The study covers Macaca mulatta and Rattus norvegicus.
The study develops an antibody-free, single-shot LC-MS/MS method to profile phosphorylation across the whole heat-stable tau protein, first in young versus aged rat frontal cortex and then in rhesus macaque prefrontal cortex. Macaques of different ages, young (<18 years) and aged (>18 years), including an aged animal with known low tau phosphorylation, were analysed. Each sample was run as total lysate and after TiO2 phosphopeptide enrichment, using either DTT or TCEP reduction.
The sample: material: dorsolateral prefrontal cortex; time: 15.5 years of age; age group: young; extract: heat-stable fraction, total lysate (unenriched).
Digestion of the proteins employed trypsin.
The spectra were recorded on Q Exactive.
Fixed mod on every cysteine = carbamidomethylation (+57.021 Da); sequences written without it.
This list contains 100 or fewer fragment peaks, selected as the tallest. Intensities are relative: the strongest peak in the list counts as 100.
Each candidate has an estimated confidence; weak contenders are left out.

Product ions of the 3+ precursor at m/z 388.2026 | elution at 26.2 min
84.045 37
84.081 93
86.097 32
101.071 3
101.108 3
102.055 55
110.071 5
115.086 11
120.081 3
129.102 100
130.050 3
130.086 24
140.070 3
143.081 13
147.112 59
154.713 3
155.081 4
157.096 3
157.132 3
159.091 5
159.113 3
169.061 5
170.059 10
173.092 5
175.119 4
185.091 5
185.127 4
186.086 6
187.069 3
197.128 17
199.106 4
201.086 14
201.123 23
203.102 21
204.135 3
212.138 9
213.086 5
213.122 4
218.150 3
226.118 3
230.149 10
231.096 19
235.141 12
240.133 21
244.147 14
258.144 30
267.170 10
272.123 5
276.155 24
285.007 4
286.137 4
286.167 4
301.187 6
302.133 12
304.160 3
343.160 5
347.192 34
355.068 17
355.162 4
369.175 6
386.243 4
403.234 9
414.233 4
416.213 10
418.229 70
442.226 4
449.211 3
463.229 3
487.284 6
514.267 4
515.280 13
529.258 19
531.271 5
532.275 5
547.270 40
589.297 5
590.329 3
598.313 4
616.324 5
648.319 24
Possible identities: {"TKQ(deam)GVTEAAEK": "95%"}
PTMs: deamidation on Q3
Elemental formula: C48H83N13O20
Calculated mass: 1161.5877 Da
Explained intensity: 64%
Bond coverage: 9 of 10
Ion assignments: 84.045 [imm(E-H2O)], 84.081 [imm(K-NH3)], 101.108 [imm(K)], 102.055 [imm(E)], 129.102 [y1-H2O+], 130.086 [y1-NH3+], 147.112 [y1+], 212.138 [b2-H2O+], 213.122 [b2-NH3+], 230.149 [b2+], 258.144 [b5++], 272.123 [EAA internal], 276.155 [y2+], 286.137 [Q(deam)GV internal], 302.133 [TEA internal], 347.192 [y3+], 414.233 [KQ(deam)GV internal], 416.213 [b4+], 418.229 [y4+], 487.284 [a5+], 515.280 [b5+], 529.258 [y5-H2O+], 531.271 [y10++], 547.270 [y5+], 598.313 [b6-H2O+], 616.324 [b6+], 648.319 [y6+]